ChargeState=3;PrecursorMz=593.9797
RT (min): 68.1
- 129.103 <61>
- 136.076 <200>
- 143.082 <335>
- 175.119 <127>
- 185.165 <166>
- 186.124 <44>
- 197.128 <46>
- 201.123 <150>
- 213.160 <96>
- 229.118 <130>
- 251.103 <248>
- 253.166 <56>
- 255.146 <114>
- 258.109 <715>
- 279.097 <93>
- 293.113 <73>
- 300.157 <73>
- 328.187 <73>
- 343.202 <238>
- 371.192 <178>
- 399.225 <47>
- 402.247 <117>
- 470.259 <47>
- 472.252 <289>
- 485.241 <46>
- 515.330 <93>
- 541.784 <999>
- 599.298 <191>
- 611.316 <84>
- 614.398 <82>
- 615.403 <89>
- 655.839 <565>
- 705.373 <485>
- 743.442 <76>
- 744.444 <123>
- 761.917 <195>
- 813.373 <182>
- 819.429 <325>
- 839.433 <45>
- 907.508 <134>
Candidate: AADLVIDLRPEDEAPR (99%)
PTMs: none; Molecular formula: C76H126N22O27; Theoretical neutral mass: 1778.9163 Da; Error: +0.6 ppm; Backbone bonds with an ion: 10 of 15; Protein: UBA/THIF-type NAD/FAD binding protein (Pden_0037, A1AY10); Location: 245-260; Protein's organism: Paracoccus denitrificans; Precursor neutral mass: 1778.917 Da; Residues the ladder does not order: P10-D12, E13-P15
Peak labels: [(143.082, "b(2)"), (175.119, "y(1)"), (185.165, "internal-LV-CO"), (201.123, "internal-DL-CO"), (213.160, "internal-LV"), (229.118, "internal-DL"), (255.146, "y(2)-NH3"), (258.109, "b(3)"), (300.157, "internal-ADL"), (328.187, "internal-DLV"), (371.192, "b(4)"), (399.225, "internal-ADLV"), (470.259, "b(5)"), (472.252, "y(4)"), (485.241, "y(8)++"), (541.784, "y(9)++"), (599.298, "y(10)++"), (655.839, "y(11)++"), (705.373, "y(12)++"), (761.917, "y(13)++"), (813.373, "y(7)"), (819.429, "y(14)++")]
Likely co-fragmented peptide: DYYEVLGVAR/2 at m/z 592.80, with b(2) 279.097, y(4) 402.247, y(5) 515.330, y(6) 614.398, y(7) 743.442

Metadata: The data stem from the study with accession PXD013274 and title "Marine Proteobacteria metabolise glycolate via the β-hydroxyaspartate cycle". Organism(s): Paracoccus denitrificans PD1222. The sample: strain: PD1222; material: cells; time: mid-exponential phase; extract: SDS lysate, tryptic peptides (SP3). Protein cleavage by trypsin. Acquired on Q Exactive.